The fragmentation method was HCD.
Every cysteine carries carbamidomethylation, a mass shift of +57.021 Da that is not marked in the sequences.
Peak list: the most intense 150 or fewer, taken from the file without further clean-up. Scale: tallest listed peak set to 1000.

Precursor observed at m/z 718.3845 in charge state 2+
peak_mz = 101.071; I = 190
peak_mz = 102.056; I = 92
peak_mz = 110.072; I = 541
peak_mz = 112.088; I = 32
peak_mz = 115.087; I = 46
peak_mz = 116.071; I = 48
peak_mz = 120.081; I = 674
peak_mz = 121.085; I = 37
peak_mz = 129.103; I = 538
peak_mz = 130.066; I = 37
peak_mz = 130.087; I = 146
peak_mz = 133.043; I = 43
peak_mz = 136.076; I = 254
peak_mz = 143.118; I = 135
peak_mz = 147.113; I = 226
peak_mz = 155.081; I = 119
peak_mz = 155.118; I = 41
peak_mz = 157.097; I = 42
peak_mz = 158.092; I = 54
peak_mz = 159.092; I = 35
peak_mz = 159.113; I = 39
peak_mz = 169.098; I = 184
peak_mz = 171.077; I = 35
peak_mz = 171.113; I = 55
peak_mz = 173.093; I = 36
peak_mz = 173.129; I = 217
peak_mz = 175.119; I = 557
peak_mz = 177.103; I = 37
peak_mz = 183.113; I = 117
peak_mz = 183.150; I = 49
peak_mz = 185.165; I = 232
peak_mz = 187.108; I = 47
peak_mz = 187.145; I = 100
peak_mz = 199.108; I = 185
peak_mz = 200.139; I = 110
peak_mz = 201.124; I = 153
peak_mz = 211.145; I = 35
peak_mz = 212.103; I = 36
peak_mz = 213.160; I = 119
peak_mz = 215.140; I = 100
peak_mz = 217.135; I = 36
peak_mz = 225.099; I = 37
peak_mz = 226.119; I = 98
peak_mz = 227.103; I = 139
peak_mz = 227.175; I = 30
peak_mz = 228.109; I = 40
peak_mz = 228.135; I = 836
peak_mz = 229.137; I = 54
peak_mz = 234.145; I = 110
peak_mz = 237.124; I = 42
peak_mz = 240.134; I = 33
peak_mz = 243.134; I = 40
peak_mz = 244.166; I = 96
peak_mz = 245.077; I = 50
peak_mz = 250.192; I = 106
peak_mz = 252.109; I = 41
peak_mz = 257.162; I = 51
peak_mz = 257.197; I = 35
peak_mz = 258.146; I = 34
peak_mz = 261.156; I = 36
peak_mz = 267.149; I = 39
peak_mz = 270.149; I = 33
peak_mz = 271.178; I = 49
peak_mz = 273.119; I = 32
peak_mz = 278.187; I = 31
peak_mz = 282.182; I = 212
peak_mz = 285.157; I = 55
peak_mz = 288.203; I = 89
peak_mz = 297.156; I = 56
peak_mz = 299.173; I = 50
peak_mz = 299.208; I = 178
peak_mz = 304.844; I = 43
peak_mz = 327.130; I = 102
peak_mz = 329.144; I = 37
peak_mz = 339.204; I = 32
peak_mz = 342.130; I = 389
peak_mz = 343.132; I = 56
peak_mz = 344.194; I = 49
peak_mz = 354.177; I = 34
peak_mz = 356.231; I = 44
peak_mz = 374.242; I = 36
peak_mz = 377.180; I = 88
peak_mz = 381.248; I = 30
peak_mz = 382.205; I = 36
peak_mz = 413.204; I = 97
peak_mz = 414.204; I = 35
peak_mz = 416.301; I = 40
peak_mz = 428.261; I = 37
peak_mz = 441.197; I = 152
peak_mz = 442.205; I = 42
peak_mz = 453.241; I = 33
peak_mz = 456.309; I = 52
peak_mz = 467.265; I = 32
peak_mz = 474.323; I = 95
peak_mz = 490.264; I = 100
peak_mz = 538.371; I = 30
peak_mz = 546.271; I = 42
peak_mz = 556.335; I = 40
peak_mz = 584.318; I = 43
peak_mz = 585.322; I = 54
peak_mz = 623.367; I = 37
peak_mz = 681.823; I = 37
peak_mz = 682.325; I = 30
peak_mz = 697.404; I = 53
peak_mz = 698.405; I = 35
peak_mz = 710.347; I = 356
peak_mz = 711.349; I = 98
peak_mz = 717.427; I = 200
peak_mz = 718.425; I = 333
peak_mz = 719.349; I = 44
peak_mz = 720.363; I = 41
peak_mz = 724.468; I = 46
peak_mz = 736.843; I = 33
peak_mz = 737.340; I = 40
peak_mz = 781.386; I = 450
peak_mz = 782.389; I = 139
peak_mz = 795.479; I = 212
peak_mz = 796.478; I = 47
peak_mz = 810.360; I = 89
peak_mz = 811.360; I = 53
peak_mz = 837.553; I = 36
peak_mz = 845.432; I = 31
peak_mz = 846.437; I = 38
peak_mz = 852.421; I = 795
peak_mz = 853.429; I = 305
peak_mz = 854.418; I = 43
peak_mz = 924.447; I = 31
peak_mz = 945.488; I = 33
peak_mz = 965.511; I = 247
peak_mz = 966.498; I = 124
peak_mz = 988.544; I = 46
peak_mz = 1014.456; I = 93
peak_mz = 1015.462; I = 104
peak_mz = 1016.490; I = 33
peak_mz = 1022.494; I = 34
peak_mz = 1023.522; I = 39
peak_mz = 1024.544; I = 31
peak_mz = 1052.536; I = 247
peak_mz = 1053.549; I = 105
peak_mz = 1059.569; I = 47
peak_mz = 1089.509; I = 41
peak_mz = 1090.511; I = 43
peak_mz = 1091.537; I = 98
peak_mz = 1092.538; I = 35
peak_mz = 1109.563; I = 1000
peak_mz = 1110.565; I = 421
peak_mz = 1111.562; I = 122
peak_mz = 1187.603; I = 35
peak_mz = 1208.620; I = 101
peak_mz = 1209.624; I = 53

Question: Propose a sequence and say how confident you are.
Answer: GGLVGSIAAGYLSDR
Match probability: 0.99
Not ruled out: none found

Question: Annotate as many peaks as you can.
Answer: y1 175.119, y3 377.180, y4 490.264, y6 710.347, y7 781.386, y8 852.421, y9 965.511, y10 1052.536, y11 1109.563, y12 1208.620, b3 228.135, y1-NH3 158.092, y2-NH3 273.119, y11-H2O 1091.537, y11-H2O 2+ 546.271, b6-H2O 453.241, a3 200.139, internal GSI-H2O 240.134, internal GSI 258.146, imm. R-NH3 112.088, imm. Y 136.076, b3 isotope 229.137, y6 isotope 711.349, y7 isotope 782.389, y8 isotope 853.429, y10 isotope 1053.549, y11-H2O isotope 1092.538, y11 isotope 1110.565, y11 2nd isotope 1111.562, y12 isotope 1209.624

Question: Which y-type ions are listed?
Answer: y1, y3, y4, y6, y7, y8, y9, y10, y11 and y12.

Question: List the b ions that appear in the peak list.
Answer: b3.